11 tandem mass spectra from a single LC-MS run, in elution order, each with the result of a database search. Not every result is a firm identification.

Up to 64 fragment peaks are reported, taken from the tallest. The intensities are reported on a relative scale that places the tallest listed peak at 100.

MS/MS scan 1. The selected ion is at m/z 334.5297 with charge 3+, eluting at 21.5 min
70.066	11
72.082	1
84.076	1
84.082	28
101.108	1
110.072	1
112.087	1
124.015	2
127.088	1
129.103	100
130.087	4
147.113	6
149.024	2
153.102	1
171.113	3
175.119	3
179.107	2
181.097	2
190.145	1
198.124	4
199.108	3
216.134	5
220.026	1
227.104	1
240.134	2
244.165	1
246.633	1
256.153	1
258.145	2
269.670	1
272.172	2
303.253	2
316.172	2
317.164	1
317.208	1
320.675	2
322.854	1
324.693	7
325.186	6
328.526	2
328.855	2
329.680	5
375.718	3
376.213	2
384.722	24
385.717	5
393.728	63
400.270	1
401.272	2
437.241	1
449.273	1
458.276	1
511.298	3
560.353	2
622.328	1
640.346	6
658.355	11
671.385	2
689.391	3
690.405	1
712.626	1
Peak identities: nothing assigned
First choice: no confident match

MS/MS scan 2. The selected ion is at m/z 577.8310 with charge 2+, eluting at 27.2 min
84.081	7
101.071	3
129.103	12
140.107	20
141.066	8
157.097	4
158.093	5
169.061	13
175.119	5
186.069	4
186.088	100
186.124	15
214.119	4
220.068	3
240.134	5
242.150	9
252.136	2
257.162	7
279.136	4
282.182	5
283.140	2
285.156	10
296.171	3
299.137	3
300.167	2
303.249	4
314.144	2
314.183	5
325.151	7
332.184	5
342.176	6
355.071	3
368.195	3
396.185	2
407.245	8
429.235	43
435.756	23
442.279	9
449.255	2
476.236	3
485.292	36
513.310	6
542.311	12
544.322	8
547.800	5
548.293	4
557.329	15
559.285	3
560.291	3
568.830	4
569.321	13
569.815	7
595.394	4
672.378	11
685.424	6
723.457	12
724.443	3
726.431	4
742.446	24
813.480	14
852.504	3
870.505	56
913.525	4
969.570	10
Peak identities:
84.081,immonium K-NH3
129.103,internal VG-CO
157.097,internal VG
158.093,a2+
169.061,b2-NH3+
186.088,b2+
186.124,internal GK
214.119,internal NV
257.162,a3+
282.182,internal PK[Propionyl]
285.156,b3+
314.183,a4+
325.151,b4-NH3+
332.184,y2+
342.176,b4+
396.185,b5-NH3+
407.245,y7++
429.235,y3+
435.756,y8++
485.292,y9++
542.311,y10++
557.329,y4+
568.830,p-H2O++
569.321,p-NH3++
685.424,y5+
726.431,b8+
742.446,y6+
813.480,y7+
870.505,y8+
969.570,y9+
First choice: ANVGAGKKPK[Propionyl]E - 90%
Molecular formula: C50H87N15O16
Order not fixed by the main ion series: K10-E11

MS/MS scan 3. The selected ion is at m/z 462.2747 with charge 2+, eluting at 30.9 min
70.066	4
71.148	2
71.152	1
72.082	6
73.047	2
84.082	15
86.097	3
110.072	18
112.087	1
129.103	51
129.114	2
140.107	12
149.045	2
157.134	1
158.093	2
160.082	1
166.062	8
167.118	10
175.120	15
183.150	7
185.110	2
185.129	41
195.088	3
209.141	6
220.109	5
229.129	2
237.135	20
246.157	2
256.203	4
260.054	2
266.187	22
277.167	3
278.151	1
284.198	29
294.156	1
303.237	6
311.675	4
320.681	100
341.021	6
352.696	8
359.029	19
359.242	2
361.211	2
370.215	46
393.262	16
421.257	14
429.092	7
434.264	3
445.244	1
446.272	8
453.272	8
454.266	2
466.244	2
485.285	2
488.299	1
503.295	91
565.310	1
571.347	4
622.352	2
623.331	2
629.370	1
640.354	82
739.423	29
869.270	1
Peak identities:
72.082,immonium V
84.082,immonium K-NH3
86.097,immonium L/I
110.072,immonium H
112.087,immonium R-NH3
129.114,immonium R
157.134,a1+
158.093,y1-NH3+
175.120,y1+
185.129,b1+
195.088,internal HG
209.141,internal VH-CO
229.129,y2-NH3+
237.135,internal VH
246.157,y2+
256.203,a2+
266.187,b2-H2O+
284.198,b2+
294.156,internal VHG
311.675,y6-H2O++
320.681,y6++
359.242,y3+
361.211,y7-H2O++
370.215,y7++
393.262,a3+
421.257,b3+
446.272,y4+
453.272,p-H2O++
485.285,y5-H2O+
503.295,y5+
565.310,b5+
623.331,y6-NH3+
640.354,y6+
739.423,y7+
First choice: [Propionyl]-KVHGSLAR - 85% or another sequence or form - 15%
Molecular formula: C40H70N14O11
Order not fixed by the main ion series: none

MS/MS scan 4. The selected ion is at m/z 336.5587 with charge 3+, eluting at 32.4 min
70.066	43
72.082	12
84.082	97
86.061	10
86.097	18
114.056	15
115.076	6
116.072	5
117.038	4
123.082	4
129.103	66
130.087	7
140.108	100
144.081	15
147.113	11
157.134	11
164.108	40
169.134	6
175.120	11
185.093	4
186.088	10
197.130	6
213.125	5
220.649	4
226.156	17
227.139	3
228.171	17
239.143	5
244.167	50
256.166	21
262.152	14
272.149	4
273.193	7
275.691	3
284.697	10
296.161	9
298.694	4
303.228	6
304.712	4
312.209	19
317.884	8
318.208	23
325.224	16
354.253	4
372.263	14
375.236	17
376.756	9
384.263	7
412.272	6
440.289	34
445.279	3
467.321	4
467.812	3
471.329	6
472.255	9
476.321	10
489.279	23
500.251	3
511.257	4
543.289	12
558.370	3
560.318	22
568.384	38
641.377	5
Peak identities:
70.066,immonium P
72.082,immonium V
84.082,immonium K-NH3
129.103,y1-H2O+
130.087,y1-NH3+
147.113,y1+
157.134,a1+
220.649,b3++
226.156,y2-H2O+
227.139,y2-NH3+
228.171,a2+
239.143,b2-NH3+
244.167,y2+
256.166,b2+
284.697,y5++
325.224,internal PVK
354.253,y3-H2O+
372.263,y3+
376.756,y6++
412.272,y7++
440.289,b3+
471.329,y4+
568.384,y5+
First choice: K[Propionyl]AK[Propionyl]PVKPK - 85% or another sequence or form - 15%
Molecular formula: C48H86N12O11
Order not fixed by the main ion series: none

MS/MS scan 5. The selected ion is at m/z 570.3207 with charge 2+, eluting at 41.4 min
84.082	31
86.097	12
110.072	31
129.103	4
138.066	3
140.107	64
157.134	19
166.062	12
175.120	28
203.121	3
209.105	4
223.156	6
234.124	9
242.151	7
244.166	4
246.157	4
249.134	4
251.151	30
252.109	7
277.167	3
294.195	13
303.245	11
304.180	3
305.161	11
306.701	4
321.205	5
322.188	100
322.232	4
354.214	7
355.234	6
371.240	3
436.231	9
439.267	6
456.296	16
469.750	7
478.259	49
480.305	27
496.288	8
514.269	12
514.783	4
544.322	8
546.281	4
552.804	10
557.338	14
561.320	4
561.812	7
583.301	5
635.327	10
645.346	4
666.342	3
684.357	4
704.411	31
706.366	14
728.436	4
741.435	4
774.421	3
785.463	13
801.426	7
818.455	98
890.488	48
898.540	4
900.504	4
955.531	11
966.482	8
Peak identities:
86.097,immonium L/I
110.072,immonium H
157.134,a1+
175.120,y1+
246.157,y2+
252.109,internal HN
294.195,a2+
304.180,b2-H2O+
305.161,b2-NH3+
322.188,b2+
436.231,b3+
439.267,y4-NH3+
456.296,y4+
469.750,y8-NH3++
478.259,y8++
557.338,y5+
561.320,p-H2O++
561.812,p-NH3++
583.301,b4+
666.342,b5-H2O+
704.411,y6+
801.426,y7-NH3+
818.455,y7+
First choice: K[Propionyl]HNFTPLAR - 90%
Molecular formula: C52H82N16O13
Order not fixed by the main ion series: P6-L7

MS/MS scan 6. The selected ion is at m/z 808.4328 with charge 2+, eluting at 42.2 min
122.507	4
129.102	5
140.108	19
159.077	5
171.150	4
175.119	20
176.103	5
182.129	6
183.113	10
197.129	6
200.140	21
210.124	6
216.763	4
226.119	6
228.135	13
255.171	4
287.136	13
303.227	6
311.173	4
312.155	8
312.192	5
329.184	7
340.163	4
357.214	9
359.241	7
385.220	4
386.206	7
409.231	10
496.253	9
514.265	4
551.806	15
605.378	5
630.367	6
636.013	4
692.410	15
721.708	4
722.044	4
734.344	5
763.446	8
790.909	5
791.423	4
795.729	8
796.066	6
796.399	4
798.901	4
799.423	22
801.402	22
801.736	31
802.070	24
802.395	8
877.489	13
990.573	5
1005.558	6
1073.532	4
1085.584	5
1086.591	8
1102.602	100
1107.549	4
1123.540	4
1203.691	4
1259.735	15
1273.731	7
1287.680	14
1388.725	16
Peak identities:
159.077,internal TG
175.119,y1+
200.140,a2+
210.124,b2-H2O+
226.119,internal QP
228.135,b2+
287.136,internal TGQ
311.173,b3-H2O+
312.155,b3-NH3+
329.184,b3+
340.163,internal PQN
359.241,y2+
386.206,b4+
496.253,b5-H2O+
514.265,b5+
551.806,y9++
605.378,y4+
692.410,y5+
763.446,y6+
799.423,p-H2O++
877.489,y7+
1005.558,y8+
1085.584,y9-NH3+
1102.602,y9+
1287.680,y11+
1388.725,y12+
First choice: QVTGQPQNASFVK[Propionyl]R - 90%
Molecular formula: C70H114N22O22
Order not fixed by the main ion series: Q1-V2, F11-V12

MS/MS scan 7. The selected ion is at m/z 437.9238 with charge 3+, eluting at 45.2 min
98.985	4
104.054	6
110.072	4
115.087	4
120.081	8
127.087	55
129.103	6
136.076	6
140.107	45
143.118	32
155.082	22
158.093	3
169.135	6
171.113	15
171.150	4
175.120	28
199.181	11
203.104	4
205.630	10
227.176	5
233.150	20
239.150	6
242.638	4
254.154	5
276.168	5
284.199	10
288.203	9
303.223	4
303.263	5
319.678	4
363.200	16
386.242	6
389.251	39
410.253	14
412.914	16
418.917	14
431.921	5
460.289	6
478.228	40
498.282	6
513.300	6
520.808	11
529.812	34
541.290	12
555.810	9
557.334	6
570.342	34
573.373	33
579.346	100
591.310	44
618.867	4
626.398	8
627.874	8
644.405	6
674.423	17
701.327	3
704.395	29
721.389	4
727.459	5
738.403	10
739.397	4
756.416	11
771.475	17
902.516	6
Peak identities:
104.054,immonium M
127.087,a2+
155.082,b2+
158.093,y1-NH3+
175.120,y1+
205.630,b4++
254.154,b3+
288.203,y2+
319.678,b6++
386.242,y6++
389.251,y3+
410.253,b4+
418.917,y10+++
431.921,p-H2O+++
513.300,a5+
520.808,y8-H2O++
529.812,y8++
541.290,b5+
570.342,y9-H2O++
573.373,y4+
579.346,y9++
618.867,y10-H2O++
627.874,y10++
674.423,y5+
721.389,b7-H2O+
739.397,b7+
771.475,y6+
902.516,y7+
First choice: GPVRMPTK[Propionyl]TLR - 90%
Molecular formula: C57H102N18O15S
Order not fixed by the main ion series: none

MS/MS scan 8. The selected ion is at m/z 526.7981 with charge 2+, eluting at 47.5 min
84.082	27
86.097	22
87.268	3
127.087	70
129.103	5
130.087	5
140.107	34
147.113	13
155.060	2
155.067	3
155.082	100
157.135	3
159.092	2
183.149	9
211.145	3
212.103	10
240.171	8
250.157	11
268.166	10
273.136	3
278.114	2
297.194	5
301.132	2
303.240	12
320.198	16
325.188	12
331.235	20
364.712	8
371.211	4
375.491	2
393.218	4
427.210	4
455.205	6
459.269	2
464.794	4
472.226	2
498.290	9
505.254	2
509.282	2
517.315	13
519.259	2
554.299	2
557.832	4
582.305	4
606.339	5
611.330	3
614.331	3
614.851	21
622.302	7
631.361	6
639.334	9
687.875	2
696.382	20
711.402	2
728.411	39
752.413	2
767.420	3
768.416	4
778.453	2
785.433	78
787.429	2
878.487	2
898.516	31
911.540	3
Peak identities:
84.082,immonium K-NH3
86.097,immonium L/I
127.087,a2+
129.103,y1-H2O+
130.087,y1-NH3+
147.113,y1+
155.082,b2+
159.092,immonium W
183.149,internal PL-CO
211.145,internal PL
212.103,internal PN
240.171,a3+
250.157,b3-H2O+
268.166,b3+
273.136,internal NW-CO
297.194,a4+
301.132,internal NW
325.188,b4+
331.235,y2+
364.712,y5++
371.211,internal WK[Propionyl]
393.218,y6++
455.205,internal GPNW
498.290,y8++
517.315,y3+
519.259,b6-NH3+
582.305,internal PNWK[Propionyl]
614.331,y4-NH3+
631.361,y4+
728.411,y5+
785.433,y6+
898.516,y7+
First choice: GPLGPNWK[Propionyl]K - 90%
Molecular formula: C50H77N13O12
Order not fixed by the main ion series: none

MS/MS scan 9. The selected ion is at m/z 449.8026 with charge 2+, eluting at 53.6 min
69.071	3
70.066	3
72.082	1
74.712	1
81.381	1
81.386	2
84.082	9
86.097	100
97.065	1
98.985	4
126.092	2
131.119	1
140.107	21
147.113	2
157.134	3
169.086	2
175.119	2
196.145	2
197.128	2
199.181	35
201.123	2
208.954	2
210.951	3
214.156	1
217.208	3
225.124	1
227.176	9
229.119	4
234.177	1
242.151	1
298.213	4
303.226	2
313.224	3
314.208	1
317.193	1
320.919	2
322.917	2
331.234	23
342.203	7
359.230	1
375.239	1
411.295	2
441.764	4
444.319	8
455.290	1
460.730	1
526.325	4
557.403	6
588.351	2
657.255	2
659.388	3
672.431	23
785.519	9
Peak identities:
84.082,immonium K-NH3
86.097,immonium L/I
147.113,y1+
199.181,a2+
201.123,internal LD-CO
227.176,b2+
229.119,internal LD
298.213,internal IK[Propionyl]
313.224,y2-H2O+
314.208,a3+
331.234,y2+
342.203,b3+
411.295,internal LIK[Propionyl]
444.319,y3+
455.290,b4+
526.325,internal DLIK[Propionyl]
557.403,y4+
672.431,y5+
785.519,y6+
First choice: ILDLIK[Propionyl]K - 85% or another sequence or form - 15%
Molecular formula: C43H79N9O11
Order not fixed by the main ion series: none

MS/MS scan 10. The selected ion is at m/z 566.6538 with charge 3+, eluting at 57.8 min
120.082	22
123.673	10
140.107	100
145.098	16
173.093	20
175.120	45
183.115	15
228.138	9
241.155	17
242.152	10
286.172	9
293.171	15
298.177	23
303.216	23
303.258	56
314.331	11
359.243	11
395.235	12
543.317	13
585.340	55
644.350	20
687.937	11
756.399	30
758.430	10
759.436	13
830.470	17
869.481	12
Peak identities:
145.098,a2+
173.093,b2+
175.120,y1+
286.172,b3+
293.171,y5++
359.243,y3+
585.340,y5+
644.350,b6+
756.399,y7+
869.481,y8+
First choice: TALQVMK[Propionyl]LGNPEIAR selected as M+1 - 90%
Molecular formula: C74H129N21O22S
Order not fixed by the main ion series: T1-A2, Q4-M6, G9-N10, P11-E12, I13-A14

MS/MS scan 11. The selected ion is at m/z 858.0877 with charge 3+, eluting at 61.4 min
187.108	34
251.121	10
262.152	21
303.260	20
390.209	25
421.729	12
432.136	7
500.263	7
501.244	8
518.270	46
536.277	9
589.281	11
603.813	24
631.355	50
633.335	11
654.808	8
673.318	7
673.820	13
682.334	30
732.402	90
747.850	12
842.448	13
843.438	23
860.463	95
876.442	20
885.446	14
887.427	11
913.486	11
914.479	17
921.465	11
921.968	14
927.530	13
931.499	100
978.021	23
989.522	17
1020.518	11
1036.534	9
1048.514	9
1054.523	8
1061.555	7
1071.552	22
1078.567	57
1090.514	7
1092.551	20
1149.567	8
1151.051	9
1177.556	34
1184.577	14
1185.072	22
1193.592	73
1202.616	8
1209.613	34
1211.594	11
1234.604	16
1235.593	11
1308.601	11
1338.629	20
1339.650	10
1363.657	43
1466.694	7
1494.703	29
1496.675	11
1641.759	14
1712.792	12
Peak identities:
187.108,b2+
251.121,y4-NH3++
262.152,y2+
390.209,y3+
421.729,y7-H2O++
432.136,internal SDND
500.263,y4-H2O+
501.244,y4-NH3+
518.270,y4+
536.277,b9++
631.355,y5+
633.335,internal RK[Propionyl]YE
673.318,b11-H2O++
673.820,b11-NH3++
682.334,b11++
732.402,y6+
747.850,b12++
842.448,y7-H2O+
843.438,y7-NH3+
860.463,y7+
887.427,b8+
913.486,y8-H2O+
914.479,y8-NH3+
921.465,y14++
921.968,y14++ isotope
931.499,y8+
978.021,y15++
1054.523,b9-NH3+
1061.555,y9-NH3+
1071.552,b9+
1078.567,y9+
1092.551,y17++
1184.577,y19-H2O++
1185.072,y19-NH3++
1193.592,y19++
1209.613,y10+
1234.604,b10+
1338.629,y11+
1363.657,b11+
1466.694,a12+
1494.703,b12+
1641.759,b13+
1712.792,b14+
First choice: SVSDNDIRK[Propionyl]YEMFAQTLQQSR - 90%
Molecular formula: C109H174N32O38S
Order not fixed by the main ion series: S1-V2, S3-D4, N5-D6, S20-R21

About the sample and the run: Derived from Homo sapiens. Recorded for this sample: strain: U2OS; material: cells (histone gel bands from total extract). Digest: trypsin. Note that the data were acquired on Q Exactive HF with HCD fragmentation.